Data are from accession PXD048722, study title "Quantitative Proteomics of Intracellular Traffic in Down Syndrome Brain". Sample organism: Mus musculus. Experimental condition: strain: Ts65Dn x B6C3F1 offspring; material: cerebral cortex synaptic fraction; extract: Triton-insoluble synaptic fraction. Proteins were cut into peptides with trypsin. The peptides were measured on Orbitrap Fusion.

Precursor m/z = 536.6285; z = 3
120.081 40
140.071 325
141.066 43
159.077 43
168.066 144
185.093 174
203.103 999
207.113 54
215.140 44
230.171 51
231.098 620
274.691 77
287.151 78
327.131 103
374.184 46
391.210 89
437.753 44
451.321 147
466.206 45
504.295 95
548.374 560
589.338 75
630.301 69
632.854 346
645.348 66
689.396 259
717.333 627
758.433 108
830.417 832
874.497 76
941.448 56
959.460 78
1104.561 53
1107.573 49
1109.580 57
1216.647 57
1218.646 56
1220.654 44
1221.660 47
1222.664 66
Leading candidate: TEISFRPNDPK[TMTpro]
P(correct): 0.99
Alternative assignments: none
Chemical formula: C65[13C]7H115N17[15N]2O22; Calculated mass: 1606.8640 Da; Explained intensity: 52%; Organism: Mus musculus; Precursor neutral mass: 1606.864 Da; Order not fixed by the main ion series: T1-E2, F5-R6, P7-D9
Marked peaks: 120.081 -> F immonium, 203.103 -> a2, 231.098 -> b2, 274.691 -> y2²⁺, 327.131 -> PND internal, 391.210 -> SFR internal, 437.753 -> y5²⁺, 451.321 -> y1, 504.295 -> ISFR internal, 548.374 -> y2, 589.338 -> y7²⁺, 632.854 -> y8²⁺, 689.396 -> y9²⁺, 874.497 -> y5